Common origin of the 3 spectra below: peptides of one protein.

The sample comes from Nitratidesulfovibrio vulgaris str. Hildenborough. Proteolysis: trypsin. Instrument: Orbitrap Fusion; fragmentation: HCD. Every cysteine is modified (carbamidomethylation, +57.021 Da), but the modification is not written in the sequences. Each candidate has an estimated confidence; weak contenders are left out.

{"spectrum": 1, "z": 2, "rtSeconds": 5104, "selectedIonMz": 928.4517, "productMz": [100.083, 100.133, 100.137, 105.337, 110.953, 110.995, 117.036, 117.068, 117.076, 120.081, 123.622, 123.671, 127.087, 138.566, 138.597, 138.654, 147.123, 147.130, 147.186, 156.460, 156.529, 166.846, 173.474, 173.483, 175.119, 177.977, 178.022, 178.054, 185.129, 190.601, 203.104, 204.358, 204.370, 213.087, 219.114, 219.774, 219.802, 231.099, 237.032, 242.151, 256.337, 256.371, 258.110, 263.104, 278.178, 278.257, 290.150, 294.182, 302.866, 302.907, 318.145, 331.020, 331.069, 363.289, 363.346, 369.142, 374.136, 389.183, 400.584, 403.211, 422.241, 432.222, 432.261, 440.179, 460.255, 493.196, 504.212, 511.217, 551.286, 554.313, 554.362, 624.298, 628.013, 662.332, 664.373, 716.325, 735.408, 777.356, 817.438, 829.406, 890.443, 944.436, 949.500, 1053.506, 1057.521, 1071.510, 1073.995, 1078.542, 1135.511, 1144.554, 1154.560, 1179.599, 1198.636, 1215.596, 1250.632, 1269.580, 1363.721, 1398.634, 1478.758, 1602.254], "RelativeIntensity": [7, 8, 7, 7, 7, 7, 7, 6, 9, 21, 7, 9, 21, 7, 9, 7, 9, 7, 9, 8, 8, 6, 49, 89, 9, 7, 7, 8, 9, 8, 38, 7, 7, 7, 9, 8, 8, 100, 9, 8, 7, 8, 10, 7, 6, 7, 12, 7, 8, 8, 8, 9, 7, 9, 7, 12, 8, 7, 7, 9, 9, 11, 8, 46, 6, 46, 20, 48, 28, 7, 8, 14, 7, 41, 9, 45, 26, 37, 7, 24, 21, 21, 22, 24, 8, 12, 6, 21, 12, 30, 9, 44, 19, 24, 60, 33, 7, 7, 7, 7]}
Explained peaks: 120.081 -> imm. F, 203.104 -> a2+, 213.087 -> b2-H2O+, 231.099 -> b2+, 294.182 -> y2+, 422.241 -> y3+, 493.196 -> b4+, 551.286 -> y4+, 664.373 -> y5+, 735.408 -> y6+, 817.438 -> y7-NH3+, 949.500 -> y8+, 1078.542 -> y9+, 1179.599 -> y10+, 1250.632 -> y11+, 1363.721 -> y12+, 1478.758 -> y13+
Candidate: TEFDIATEDVALEQFK
Confidence: high, 99%

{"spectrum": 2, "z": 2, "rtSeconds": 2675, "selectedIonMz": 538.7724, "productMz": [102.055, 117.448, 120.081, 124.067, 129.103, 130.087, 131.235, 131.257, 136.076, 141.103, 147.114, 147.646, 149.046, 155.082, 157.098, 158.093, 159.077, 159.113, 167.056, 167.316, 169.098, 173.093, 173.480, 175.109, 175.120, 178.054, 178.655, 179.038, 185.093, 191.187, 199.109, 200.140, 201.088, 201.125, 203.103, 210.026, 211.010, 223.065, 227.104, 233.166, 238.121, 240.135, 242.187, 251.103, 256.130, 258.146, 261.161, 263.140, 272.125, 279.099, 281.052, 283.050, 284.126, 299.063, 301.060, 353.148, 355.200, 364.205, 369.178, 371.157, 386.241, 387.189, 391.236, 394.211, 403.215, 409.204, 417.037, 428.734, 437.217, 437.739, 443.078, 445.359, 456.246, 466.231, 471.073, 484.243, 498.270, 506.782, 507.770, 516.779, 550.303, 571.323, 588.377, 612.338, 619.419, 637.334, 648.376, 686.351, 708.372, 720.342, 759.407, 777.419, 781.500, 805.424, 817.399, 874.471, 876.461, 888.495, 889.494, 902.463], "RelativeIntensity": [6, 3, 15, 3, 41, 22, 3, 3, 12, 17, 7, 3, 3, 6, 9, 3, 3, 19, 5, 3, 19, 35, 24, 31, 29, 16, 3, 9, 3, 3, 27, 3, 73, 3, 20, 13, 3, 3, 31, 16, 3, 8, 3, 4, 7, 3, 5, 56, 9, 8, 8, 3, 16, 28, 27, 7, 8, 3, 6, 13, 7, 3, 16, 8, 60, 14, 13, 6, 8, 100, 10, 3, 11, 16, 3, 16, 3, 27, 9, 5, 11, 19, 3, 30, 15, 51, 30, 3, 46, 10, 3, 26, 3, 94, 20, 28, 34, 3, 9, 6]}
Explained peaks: 102.055 -> imm. E, 120.081 -> imm. F, 158.093 -> y1-NH3+, 173.093 -> a2+, 175.120 -> y1+, 201.088 -> b2+, 238.121 -> internal PAS-H2O, 240.135 -> internal APA, 256.130 -> internal PAS, 272.125 -> b3+, 369.178 -> b4+, 394.211 -> y7-H2O++, 403.215 -> y7++, 437.217 -> y3+, 550.303 -> y4+, 637.334 -> y5+, 708.372 -> y6+, 805.424 -> y7+, 876.461 -> y8+
Candidate: AEAPASLFDR
Confidence: high, 99%

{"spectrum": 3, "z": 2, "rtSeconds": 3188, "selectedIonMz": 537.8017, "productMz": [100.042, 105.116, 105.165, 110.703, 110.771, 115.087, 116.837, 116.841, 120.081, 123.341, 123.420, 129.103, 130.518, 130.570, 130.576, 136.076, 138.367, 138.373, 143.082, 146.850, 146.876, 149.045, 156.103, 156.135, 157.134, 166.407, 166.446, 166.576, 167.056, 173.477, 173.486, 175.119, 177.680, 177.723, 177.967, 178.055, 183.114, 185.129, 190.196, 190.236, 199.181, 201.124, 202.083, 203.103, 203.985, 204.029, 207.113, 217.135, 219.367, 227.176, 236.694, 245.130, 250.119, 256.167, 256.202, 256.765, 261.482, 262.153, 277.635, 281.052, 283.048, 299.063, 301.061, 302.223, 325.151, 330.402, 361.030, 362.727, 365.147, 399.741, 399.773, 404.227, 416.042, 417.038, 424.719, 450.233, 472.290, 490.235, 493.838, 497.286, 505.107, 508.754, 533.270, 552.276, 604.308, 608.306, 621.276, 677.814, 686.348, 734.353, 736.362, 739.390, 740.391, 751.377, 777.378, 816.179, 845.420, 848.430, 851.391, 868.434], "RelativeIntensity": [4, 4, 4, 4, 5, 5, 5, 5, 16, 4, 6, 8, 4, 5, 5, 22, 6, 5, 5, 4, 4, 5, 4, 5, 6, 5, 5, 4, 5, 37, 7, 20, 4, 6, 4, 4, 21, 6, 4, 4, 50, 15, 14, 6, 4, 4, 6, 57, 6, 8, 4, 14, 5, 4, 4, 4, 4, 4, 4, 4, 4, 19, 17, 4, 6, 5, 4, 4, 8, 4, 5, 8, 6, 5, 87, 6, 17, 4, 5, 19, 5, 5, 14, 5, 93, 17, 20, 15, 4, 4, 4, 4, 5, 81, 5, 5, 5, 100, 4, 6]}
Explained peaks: 120.081 -> imm. F, 175.119 -> y1+, 199.181 -> a2+, 217.135 -> internal PF-CO, 227.176 -> b2+, 245.130 -> internal PF, 404.227 -> y3+, 424.719 -> y7++, 533.270 -> y4+, 604.308 -> y5+, 734.353 -> y6-NH3+, 751.377 -> y6+, 848.430 -> y7+
Candidate: LLPFAETQR
Confidence: high, 99%

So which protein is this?
DUF748 domain-containing protein (DVU_0961, Q72DG8).

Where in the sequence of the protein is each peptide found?
LLPFAETQR (230-238), TEFDIATEDVALEQFK (239-254), AEAPASLFDR (955-964).

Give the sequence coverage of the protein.
They cover 35 of 1354 residues (3%).